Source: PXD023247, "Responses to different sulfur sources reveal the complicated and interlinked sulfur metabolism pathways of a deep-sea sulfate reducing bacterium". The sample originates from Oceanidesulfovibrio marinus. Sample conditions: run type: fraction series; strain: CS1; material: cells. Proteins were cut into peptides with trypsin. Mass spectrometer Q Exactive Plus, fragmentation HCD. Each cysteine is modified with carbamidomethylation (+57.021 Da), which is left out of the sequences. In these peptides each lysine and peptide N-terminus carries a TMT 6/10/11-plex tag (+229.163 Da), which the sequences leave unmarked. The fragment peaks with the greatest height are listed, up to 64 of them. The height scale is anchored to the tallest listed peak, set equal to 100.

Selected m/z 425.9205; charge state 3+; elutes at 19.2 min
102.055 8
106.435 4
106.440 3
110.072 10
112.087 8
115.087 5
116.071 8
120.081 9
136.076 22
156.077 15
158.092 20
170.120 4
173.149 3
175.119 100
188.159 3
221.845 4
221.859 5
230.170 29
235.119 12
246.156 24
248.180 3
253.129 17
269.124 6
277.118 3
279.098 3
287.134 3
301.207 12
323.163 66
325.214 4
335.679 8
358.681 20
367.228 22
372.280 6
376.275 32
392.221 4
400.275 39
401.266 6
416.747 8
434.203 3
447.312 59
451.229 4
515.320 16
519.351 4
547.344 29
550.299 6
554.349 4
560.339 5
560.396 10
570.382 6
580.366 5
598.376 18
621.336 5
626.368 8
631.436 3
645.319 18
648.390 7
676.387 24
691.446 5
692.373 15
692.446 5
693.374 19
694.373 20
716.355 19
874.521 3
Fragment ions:
376.275 y(1) +K
447.312 y(2) +A
560.396 y(3) +L
631.436 y(4) +A
645.319 b(3) +NWD
716.355 b(4) +A
230.170 whole tag
Putative peptide: NWDALAK (95%)
Precursor mass error: +0.6 ppm | Matched intensity: 19% | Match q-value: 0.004 | Neutral mass: 1274.740 Da